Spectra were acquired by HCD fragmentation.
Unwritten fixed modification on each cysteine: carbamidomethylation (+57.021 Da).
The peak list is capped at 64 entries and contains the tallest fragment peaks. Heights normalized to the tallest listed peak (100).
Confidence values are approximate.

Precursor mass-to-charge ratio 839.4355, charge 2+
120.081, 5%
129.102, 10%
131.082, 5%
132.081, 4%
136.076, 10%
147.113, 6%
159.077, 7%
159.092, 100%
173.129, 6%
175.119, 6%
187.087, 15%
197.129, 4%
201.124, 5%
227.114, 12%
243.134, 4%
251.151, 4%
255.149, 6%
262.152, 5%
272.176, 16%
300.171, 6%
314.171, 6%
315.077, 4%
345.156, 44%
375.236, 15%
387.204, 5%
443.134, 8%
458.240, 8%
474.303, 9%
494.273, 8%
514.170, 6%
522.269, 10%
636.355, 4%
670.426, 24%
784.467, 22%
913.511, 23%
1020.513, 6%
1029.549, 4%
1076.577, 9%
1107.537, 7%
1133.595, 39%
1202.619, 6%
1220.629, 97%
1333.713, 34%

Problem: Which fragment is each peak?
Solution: y3 +SRI 375.236, y4 +V 474.303, y6 +PV 670.426, y7 +N 784.467, y8 +E 913.511, y9 +Y 1076.577, y10 +G 1133.595, y11 +S 1220.629, y12 +L 1333.713, b2 +SA 159.077, b3 +W 345.156, b4 +L 458.240, y11-18 1202.619, a2 131.082, internal LS-28 173.129, internal PV 197.129, internal LS 201.124, internal WL-28 272.176, internal WL 300.171, internal WLS 387.204, Y immonium 136.076, W immonium 159.092

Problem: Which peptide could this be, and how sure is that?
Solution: SAWLSGYENPVVSRI (confidence 99%)

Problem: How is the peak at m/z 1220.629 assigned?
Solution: m/z 1220.629, ion y11, the last 11 residues (SGYENPVVSRI), charge 1+.

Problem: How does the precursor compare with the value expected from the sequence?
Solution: Theoretical m/z 839.4334; mass error +2.5 ppm.

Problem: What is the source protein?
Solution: Prolyl 4-hydroxylase subunit alpha-1 (P4HA1, P13674), residues 383 to 397.

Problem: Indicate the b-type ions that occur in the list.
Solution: b2, b3 and b4.